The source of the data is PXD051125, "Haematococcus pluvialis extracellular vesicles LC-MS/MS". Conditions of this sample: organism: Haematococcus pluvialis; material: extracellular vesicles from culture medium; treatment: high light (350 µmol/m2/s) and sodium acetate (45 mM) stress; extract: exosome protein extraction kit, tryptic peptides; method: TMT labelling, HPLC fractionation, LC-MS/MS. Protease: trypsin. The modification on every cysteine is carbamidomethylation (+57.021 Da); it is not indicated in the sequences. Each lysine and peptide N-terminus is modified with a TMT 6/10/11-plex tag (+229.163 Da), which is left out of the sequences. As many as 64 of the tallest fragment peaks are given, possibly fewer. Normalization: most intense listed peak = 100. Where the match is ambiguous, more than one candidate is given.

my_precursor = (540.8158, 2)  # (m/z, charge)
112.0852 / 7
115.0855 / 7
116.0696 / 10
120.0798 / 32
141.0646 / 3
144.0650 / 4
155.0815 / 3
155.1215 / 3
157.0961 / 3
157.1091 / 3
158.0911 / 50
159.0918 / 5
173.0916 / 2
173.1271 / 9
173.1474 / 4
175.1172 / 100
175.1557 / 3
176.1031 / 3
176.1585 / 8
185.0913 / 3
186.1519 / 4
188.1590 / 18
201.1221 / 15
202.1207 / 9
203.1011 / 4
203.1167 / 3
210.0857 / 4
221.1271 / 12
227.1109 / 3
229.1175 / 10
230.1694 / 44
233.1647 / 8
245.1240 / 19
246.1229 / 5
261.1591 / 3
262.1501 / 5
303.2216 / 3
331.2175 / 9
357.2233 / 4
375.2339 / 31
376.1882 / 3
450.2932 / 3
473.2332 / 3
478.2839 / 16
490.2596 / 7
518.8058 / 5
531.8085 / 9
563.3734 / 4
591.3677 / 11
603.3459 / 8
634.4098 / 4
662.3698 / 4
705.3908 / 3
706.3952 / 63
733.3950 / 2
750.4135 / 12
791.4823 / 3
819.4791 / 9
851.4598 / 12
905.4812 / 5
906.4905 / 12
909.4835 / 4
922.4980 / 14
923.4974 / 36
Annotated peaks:
175.1172  y1
262.1501  y2
375.2339  y3
490.2596  y4
603.3459  y5
750.4135  y6
331.2175  b1
478.2839  b2
591.3677  b3
706.3952  b4
819.4791  b5
157.1091  y1-18
158.0911  y1-17
245.1240  y2-17
357.2233  y3-18
473.2332  y4-17
303.2216  a1
450.2932  a2
563.3734  a3
791.4823  a5
531.8085  prec-18^2+
173.1271  LS-28 internal
201.1221  LS internal
229.1175  ID internal
233.1647  FI-28 internal
261.1591  FI internal
376.1882  FID internal
112.0852  Imm-R-17
120.0798  Imm-F
230.1694  intact tag
ID: TFIDLSR - very high
Matched intensity: 69% | Backbone bonds with an ion: 6 of 6 | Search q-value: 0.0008 | Measured neutral mass: 1079.617 Da | Order not shown by the fragments: none